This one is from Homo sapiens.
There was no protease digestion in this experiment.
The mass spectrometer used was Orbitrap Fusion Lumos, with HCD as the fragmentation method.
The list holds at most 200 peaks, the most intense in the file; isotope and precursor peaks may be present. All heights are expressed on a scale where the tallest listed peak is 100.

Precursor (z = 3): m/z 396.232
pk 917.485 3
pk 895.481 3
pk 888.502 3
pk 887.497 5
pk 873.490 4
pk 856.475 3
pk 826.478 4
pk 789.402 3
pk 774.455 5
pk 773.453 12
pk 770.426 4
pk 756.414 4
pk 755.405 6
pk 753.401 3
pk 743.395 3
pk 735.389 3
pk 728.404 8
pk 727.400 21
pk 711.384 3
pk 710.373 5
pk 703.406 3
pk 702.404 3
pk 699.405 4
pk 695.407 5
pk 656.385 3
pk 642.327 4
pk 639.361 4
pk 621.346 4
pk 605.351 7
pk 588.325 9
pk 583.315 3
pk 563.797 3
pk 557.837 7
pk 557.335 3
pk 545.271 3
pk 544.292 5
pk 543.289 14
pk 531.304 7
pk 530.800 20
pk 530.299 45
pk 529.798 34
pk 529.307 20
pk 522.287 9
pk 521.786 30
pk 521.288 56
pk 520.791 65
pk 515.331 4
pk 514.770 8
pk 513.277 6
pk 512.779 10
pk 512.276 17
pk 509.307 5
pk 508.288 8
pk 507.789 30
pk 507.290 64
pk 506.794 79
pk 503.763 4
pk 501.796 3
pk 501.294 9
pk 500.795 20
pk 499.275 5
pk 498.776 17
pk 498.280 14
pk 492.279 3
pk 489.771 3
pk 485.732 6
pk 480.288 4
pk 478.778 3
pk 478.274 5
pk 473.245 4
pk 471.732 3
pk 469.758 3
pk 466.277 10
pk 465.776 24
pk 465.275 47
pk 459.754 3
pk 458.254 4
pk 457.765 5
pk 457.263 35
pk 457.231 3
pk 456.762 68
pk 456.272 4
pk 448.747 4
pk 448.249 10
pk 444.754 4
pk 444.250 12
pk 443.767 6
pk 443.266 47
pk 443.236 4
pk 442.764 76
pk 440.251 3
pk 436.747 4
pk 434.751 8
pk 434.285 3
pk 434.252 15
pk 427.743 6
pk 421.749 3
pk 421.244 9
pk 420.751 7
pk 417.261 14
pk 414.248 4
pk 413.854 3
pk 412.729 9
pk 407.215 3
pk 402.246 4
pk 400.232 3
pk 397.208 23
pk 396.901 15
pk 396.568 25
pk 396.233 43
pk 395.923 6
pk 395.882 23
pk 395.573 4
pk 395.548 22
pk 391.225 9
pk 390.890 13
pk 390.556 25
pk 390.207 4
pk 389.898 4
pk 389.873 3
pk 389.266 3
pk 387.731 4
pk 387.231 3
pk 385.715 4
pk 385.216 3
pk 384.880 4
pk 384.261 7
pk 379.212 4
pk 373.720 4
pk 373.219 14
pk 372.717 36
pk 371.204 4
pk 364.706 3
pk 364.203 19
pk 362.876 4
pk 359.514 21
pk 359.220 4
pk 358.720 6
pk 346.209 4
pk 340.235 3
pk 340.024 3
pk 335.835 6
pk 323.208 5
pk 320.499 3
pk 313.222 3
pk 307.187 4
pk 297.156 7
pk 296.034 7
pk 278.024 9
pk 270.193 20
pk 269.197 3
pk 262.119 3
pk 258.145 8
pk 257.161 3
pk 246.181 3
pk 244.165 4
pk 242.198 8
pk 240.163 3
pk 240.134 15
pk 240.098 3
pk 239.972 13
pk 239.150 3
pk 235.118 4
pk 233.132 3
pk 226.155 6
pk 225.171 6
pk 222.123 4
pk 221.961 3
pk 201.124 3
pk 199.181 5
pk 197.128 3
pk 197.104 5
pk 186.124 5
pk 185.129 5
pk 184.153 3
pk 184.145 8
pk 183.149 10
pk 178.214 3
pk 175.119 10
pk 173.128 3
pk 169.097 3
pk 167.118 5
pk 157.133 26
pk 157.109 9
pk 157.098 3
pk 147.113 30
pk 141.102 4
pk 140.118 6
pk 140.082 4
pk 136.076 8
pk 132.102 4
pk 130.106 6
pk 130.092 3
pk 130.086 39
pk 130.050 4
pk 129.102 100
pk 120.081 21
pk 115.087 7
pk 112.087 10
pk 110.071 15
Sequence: RIFNGRPAQK, almost certain, 99%
PTMs: none
Formula: C52H87N19O13
Explained intensity: 40%
Source protein: Mannan-binding lectin serine protease 1 (MASP1, P48740)
Position in protein: 448-457
Precursor neutral mass: 1185.674 Da
Order not fixed by the main ion series: R1-I2
Interpreted peaks: 147.113 (y1); 346.209 (y3); 656.385 (y6); 770.426 (y7); 385.715 (y7^2); 270.193 (b2); 417.261 (b3); 588.325 (b5); 372.717 (b6^2); 421.244 (b7^2); 456.762 (b8^2); 520.791 (b9^2); 129.102 (y1-H2O); 130.086 (y1-NH3); 257.161 (y2-H2O); 258.145 (y2-NH3); 639.361 (y6-NH3); 753.401 (y7-NH3); 400.232 (b3-NH3); 727.400 (b6-NH3); 364.203 (b6-NH3^2); 412.729 (b7-NH3^2); 448.249 (b8-NH3^2); 512.276 (b9-NH3^2); 242.198 (a2); 389.266 (a3); 390.556 (precursor-NH3^3); 396.233 (precursor^3); 297.156 (internal PAQ); 112.087 (immonium R-NH3); 120.081 (immonium F); 364.706 (b6-NH3^2 M+1); 373.219 (b6^2 M+1); 373.720 (b6^2 M+2); 390.890 (precursor-NH3^3 M+1); 391.225 (precursor-NH3^3 M+2); 396.568 (precursor^3 M+1); 396.901 (precursor^3 M+2); 421.749 (b7^2 M+1); 448.747 (b8-NH3^2 M+1); 457.263 (b8^2 M+1); 457.765 (b8^2 M+2); 512.779 (b9-NH3^2 M+1); 513.277 (b9-NH3^2 M+2); 521.288 (b9^2 M+1); 521.786 (b9^2 M+2); 522.287 (b9^2 M+3); 728.404 (b6-NH3 M+1)